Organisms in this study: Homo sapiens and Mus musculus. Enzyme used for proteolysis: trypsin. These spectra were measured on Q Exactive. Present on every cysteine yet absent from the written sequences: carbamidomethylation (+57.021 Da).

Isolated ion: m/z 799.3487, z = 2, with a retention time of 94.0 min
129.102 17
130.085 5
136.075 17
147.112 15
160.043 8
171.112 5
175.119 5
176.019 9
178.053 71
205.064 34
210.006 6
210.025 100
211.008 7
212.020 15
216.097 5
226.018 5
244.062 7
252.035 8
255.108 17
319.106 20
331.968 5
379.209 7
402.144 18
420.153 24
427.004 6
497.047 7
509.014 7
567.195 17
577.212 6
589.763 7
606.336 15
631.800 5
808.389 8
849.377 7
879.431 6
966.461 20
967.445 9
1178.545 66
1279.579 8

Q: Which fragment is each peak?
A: 175.119 y1+; 205.064 b2+; 255.108 b3-CH4SO+; 319.106 b3+; 379.209 y3+; 402.144 b4-H2O+; 420.153 b4+; 606.336 y5+; 808.389 y7+; 879.431 y8+; 966.461 y9+; 1178.545 y11+; 1279.579 y12+

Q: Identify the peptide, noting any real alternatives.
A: M[Oxidation]GNTPDSASDNLGFR (prob. 99%)

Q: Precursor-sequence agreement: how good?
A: The calculated m/z is 799.3492, so the error is -0.6 ppm.

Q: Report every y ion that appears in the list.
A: y1, y3, y5, y7, y8, y9, y11 and y12.

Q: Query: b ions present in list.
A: b2, b3 and b4.

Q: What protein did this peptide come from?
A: Inactive C-alpha-formylglycine-generating enzyme 2 (SUMF2, Q8NBJ7, Homo sapiens), residues 275 to 289 (not unique: other genes encoding it, 1).